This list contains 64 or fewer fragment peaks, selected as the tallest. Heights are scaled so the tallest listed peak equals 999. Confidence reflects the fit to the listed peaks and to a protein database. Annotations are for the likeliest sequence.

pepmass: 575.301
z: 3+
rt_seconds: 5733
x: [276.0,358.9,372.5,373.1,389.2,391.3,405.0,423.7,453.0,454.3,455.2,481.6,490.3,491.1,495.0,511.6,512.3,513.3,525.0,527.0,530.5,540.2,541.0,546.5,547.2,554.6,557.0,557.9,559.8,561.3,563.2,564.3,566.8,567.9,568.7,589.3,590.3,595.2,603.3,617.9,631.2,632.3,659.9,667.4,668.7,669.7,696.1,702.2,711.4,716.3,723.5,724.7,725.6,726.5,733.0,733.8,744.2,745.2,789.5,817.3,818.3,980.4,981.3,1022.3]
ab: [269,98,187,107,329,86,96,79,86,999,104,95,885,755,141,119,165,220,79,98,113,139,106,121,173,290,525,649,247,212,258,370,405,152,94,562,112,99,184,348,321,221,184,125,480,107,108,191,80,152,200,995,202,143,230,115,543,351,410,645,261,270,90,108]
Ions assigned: 389.2 y3, 490.3 y4, 589.3 y5, 702.2 y6, 817.3 y7, 980.4 y8, 547.2 y9++, 724.7 y13++, 276.0 b2, 373.1 b3, 631.2 b6, 744.2 b7, 454.3 b8++, 511.6 b9++, 617.9 b11++, 668.7 b12++, 733.0 b13++, 789.5 b14++, 603.3 a6, 590.3 y5 isotope, 818.3 y7 isotope, 981.3 y8 isotope
Best candidate: FQPGSNLYDLVTELK - secure, 99%
Theoretical neutral mass: 1722.8829 Da; Matched intensity: 51%; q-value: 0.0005; Measured neutral mass: 1722.881 Da; Order not shown by the fragments: F1-Q2, G4-N6

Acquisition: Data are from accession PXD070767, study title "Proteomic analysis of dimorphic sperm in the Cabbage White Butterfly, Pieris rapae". Taxonomy: Pieris rapae rapae. The study characterizes the sperm proteome of the Cabbage White butterfly, comparing fertilizing eupyrene sperm with anucleate apyrene sperm. Sperm morphs were separated by panning from wild-caught adult males, pooled three males per biological replicate (six per morph), and analyzed label-free with technical replicates. The sample was digested using trypsin. The instrument in this experiment was Orbitrap Fusion Lumos; ions were fragmented by CID. Low-resolution MS/MS; allow 0.5 m/z on fragment masses.